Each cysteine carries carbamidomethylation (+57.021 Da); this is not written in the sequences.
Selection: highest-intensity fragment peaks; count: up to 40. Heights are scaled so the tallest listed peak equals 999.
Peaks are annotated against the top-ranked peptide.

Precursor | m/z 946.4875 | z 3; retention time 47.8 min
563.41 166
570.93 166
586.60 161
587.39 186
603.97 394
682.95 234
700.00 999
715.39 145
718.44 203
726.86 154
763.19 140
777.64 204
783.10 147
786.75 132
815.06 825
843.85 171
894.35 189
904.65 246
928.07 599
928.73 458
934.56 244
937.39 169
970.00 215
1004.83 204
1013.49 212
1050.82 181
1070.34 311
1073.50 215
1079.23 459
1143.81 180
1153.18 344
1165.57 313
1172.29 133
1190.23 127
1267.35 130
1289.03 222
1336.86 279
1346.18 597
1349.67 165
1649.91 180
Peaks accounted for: b7 715.39, b13-18(2+) 726.86, b14-18(2+) or y21-18(3+) 777.64, y15-18(2+) 783.10, b14(2+) 786.75, b16(2+) 894.35, y10 1050.82, b20(2+) 1079.23, b21(2+) 1153.18, y11 1165.57, b25(2+) 1346.18, y13-18 1349.67
Best candidate: DGFGIKPLYYTTNTTDGSLLFGSEIK, probability 90%
Modifications: none
Elemental formula: C130H197N29O42
Calculated monoisotopic mass: 2836.4171 Da
Precursor mass error: +8.3 ppm
Matched intensity: 28%
Protein's organism: Trichococcus patagoniensis
Neutral mass: 2836.441 Da
Order not fixed by the main ion series: D1-P7, L8-T14, G17-L20, G22-I25

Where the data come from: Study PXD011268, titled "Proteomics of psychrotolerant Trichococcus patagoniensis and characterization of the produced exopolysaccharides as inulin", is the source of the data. Sample origin: Trichococcus patagoniensis. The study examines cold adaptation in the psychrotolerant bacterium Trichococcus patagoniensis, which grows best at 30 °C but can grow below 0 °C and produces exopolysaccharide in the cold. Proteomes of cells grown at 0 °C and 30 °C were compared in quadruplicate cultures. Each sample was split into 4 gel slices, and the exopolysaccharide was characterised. Experimental condition: strain: DSM 18806T; material: cells; treatment: growth at 30 °C; extract: French press lysate, in-gel tryptic digest; fraction: gel slice b. The enzyme used for digestion was trypsin. Instrument: LTQ Orbitrap; fragmentation: CID. The fragment scans are low resolution (about ±0.5 m/z).